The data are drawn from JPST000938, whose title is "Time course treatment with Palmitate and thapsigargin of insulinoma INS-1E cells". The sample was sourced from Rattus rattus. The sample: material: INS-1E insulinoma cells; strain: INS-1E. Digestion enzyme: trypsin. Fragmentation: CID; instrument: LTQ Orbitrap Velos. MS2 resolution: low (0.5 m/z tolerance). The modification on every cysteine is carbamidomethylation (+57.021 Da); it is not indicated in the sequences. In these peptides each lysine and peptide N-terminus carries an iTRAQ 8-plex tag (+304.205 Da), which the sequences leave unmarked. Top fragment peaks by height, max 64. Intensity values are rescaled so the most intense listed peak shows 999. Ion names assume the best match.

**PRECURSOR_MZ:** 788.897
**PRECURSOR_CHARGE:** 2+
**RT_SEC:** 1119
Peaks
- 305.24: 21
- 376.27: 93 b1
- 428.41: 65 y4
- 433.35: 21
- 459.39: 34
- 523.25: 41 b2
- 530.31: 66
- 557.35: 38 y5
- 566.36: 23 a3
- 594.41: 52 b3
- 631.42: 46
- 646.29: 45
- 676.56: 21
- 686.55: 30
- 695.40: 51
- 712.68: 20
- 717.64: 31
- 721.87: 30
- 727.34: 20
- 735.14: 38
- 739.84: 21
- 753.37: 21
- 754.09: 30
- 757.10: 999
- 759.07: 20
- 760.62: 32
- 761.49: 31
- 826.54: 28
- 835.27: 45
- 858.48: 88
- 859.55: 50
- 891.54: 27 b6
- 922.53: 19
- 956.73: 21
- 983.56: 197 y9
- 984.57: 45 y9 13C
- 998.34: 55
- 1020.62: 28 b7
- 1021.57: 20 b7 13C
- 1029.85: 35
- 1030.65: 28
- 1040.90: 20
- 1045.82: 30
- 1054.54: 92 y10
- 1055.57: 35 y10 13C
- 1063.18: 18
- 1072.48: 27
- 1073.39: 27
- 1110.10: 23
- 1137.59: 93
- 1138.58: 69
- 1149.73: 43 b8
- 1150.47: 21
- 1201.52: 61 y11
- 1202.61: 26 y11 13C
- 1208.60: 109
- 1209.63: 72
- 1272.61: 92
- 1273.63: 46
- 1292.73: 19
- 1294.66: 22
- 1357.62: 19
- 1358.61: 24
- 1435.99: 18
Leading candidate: AM(ox)APAEEEVGPR (99%)
Mods: oxidation on M2; Calculated monoisotopic mass: 1575.7870 Da; Matched intensity: 24%; Backbone bonds with an ion: 6 of 11; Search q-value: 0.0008; Order taken from the database: P4-E6, V9-R12